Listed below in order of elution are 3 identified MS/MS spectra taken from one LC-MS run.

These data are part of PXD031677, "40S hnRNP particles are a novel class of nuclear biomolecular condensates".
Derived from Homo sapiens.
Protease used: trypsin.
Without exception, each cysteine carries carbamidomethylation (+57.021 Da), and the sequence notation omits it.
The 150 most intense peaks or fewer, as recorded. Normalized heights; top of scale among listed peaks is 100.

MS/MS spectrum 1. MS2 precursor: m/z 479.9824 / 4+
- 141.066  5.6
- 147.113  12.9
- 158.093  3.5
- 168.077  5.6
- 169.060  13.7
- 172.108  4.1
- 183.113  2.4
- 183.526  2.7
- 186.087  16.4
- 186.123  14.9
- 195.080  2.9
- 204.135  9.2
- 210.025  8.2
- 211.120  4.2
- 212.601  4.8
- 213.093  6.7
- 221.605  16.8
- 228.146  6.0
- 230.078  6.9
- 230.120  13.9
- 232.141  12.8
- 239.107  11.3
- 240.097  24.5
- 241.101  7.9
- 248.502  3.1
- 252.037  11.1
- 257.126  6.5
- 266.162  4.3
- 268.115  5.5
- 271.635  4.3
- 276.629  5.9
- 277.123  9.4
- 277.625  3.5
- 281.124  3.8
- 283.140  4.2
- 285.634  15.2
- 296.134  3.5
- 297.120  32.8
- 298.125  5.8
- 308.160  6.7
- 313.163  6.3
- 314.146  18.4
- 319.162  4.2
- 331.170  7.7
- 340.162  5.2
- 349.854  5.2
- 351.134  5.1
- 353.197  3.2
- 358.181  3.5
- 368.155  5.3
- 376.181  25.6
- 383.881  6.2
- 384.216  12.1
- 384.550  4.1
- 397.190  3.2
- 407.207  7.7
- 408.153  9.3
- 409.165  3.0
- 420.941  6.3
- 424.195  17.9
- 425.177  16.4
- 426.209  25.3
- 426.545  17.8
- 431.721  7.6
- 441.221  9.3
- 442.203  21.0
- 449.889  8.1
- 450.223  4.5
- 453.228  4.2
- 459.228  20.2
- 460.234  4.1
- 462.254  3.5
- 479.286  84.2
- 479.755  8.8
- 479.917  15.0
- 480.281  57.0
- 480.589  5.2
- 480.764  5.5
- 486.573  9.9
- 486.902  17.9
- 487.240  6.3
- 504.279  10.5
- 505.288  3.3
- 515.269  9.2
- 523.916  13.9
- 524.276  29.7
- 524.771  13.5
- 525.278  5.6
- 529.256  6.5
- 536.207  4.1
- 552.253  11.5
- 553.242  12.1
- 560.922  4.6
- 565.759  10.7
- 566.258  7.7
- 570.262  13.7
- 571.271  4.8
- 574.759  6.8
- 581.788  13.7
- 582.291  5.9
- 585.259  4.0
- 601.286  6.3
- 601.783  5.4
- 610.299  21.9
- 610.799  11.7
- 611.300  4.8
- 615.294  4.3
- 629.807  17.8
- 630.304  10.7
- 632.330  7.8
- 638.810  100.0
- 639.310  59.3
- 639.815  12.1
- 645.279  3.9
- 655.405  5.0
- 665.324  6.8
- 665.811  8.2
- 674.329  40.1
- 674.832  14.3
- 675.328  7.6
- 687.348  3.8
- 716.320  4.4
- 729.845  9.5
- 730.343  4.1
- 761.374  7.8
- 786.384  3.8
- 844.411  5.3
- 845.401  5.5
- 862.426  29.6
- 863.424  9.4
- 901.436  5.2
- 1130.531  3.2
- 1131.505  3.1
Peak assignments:
147.113 → y1 +K
319.162 → y3 +GD
376.181 → y4 +G
504.279 → y5 +K
632.330 → y6 +Q
761.374 → y7 +E
862.426 → y8 +T
431.721 → y8++
524.276 → y10++ +GK
349.854 → y10+++
581.788 → y11++ +D
610.299 → y12++ +G
407.207 → y12+++
638.810 → y13++ +G
426.209 → y13+++
674.329 → y14++ +A
449.889 → y14+++
186.087 → b2 +QG
314.146 → b3 +Q
442.203 → b4 +Q
570.262 → b5 +Q
308.160 → y6-NH3++
844.411 → y8-H2O
845.401 → y8-NH3
515.269 → y10-H2O++
629.807 → y13-H2O++
665.324 → y14-H2O++
665.811 → y14-NH3++
729.845 → y15-NH3++
168.077 → b2-H2O
169.060 → b2-NH3
296.134 → b3-H2O
297.120 → b3-NH3
424.195 → b4-H2O
425.177 → b4-NH3
552.253 → b5-H2O
553.242 → b5-NH3
158.093 → a2
186.123 → internal GK
230.078 → internal GGD
257.126 → internal QQ
298.125 → b3-NH3 iso1
426.545 → y13+++ iso1
450.223 → y14+++ iso1
571.271 → b5 iso1
582.291 → y11++ iso1
610.799 → y12++ iso1
611.300 → y12++ iso2
630.304 → y13-H2O++ iso1
639.310 → y13++ iso1
639.815 → y13++ iso2
674.832 → y14++ iso1
675.328 → y14++ iso2
730.343 → y15-NH3++ iso1
863.424 → y8 iso1
Interpretation: QGQQQAGGDGKTEQKGGDK (confidence 0.99)
Precursor mass error: +1.1 ppm
Cleavages seen: 15 of 18
Residues the ladder does not order: Q1-G2, G10-K11, G17-D18

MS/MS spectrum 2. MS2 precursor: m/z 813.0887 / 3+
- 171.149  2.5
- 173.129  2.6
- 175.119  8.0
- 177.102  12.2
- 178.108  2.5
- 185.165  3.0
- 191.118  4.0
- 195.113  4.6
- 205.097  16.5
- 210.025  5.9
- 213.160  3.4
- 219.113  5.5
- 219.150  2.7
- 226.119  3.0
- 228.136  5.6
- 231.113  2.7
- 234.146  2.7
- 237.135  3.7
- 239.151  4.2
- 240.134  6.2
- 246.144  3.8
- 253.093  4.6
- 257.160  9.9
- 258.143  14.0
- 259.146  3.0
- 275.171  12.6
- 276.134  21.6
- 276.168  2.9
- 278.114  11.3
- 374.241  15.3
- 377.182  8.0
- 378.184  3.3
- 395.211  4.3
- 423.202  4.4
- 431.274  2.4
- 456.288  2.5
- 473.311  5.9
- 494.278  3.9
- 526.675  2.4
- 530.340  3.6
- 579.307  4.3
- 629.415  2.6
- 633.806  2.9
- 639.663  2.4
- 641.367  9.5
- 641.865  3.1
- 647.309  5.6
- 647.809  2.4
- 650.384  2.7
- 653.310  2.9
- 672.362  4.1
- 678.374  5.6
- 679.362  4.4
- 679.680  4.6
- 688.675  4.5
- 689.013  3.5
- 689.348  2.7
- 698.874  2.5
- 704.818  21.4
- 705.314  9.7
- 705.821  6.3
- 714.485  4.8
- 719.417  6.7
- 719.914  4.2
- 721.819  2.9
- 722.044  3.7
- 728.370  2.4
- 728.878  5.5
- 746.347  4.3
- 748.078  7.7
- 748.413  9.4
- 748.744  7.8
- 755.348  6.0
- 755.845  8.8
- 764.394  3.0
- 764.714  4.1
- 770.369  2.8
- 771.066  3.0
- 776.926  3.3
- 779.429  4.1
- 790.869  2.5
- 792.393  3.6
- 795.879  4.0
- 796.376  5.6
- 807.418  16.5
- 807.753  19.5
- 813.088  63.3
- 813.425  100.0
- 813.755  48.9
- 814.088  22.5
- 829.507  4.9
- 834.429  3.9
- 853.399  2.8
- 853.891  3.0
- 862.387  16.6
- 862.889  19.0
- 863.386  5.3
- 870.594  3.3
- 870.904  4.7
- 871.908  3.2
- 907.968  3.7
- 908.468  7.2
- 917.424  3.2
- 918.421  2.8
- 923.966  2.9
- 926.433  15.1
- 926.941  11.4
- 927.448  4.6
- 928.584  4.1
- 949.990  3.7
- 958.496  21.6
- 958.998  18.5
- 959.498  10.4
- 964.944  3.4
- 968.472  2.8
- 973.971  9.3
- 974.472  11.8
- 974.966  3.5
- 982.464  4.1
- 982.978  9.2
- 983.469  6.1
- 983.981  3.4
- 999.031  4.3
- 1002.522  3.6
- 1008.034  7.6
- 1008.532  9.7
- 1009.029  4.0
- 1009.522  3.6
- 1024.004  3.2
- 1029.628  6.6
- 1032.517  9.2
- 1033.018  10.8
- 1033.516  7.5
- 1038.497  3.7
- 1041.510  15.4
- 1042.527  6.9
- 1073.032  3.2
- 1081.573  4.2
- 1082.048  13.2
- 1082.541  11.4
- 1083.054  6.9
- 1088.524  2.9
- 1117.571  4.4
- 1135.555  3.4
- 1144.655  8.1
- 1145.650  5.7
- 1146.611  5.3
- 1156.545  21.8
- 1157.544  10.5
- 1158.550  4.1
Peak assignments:
275.171 → y2 +QK
374.241 → y3 +V
473.311 → y4 +V
714.485 → y6 +KI
829.507 → y7 +D
928.584 → y8 +V
1029.628 → y9 +T
1144.655 → y10 +D
641.367 → y11++ +H
698.874 → y12++ +D
579.307 → b5
678.374 → b6 +V
779.429 → b7 +T
1041.510 → b9 +FD
1156.545 → b10 +D
647.309 → b11++ +H
704.818 → b12++ +D
755.348 → b13++ +T
862.387 → b15++ +VD
926.433 → b16++ +K
982.978 → b17++ +I
1032.517 → b18++ +V
1082.048 → b19++ +V
257.160 → y2-H2O
258.143 → y2-NH3
456.288 → y4-NH3
908.468 → b8-H2O
746.347 → b13-H2O++
795.879 → b14-H2O++
796.376 → b14-NH3++
853.399 → b15-H2O++
917.424 → b16-H2O++
973.971 → b17-H2O++
1024.004 → b18-NH3++
1073.032 → b19-H2O++
807.418 → parent-NH3+++
813.088 → parent+++
177.102 → internal GF-CO
185.165 → internal IV-CO
191.118 → internal FA-CO
205.097 → internal GF
213.160 → internal IV
219.113 → internal FA
228.136 → internal VQ
253.093 → internal DH
276.134 → internal GFA
423.202 → internal GFAF
178.108 → internal GF-CO iso1
259.146 → y2-NH3 iso1
641.865 → y11++ iso1
647.809 → b11++ iso1
705.314 → b12++ iso1
705.821 → b12++ iso2
755.845 → b13++ iso1
807.753 → parent-NH3+++ iso1
813.425 → parent+++ iso1
813.755 → parent+++ iso2
814.088 → parent+++ iso3
862.889 → b15++ iso1
863.386 → b15++ iso2
926.941 → b16++ iso1
927.448 → b16++ iso2
974.472 → b17-H2O++ iso1
974.966 → b17-H2O++ iso2
1033.018 → b18++ iso1
1033.516 → b18++ iso2
1082.541 → b19++ iso1
1145.650 → y10 iso1
1157.544 → b10 iso1
1158.550 → b10 iso2
Interpretation: RGFAFVTFDDHDTVDKIVVQK (confidence 0.99)
Precursor mass error: +0.2 ppm
Cleavages seen: 14 of 20
Residues the ladder does not order: R1-F5, F8-D9, Q20-K21

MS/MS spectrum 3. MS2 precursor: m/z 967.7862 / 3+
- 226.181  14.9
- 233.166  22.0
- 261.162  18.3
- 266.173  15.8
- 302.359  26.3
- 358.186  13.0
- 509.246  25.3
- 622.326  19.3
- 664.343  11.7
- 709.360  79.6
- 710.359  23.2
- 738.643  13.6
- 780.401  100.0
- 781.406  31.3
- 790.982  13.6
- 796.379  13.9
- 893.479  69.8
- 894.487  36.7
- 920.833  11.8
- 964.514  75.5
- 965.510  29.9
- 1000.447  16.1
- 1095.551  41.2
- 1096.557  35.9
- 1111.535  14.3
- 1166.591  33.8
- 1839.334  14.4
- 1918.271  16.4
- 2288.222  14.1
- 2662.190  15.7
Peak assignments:
509.246 → y4
622.326 → y5 +L
709.360 → y6 +S
780.401 → y7 +A
893.479 → y8 +I
964.514 → y9 +A
1095.551 → y10 +M
1166.591 → y11 +A
796.379 → b7
710.359 → y6 iso1
781.406 → y7 iso1
894.487 → y8 iso1
965.510 → y9 iso1
1096.557 → y10 iso1
Interpretation: CKGFGFVTMTNYEEAAMAIASLNGYR (confidence 0.90)
Precursor mass error: +2.5 ppm
Cleavages seen: 9 of 25
Residues the ladder does not order: C1-V7, T8-A15, N23-R26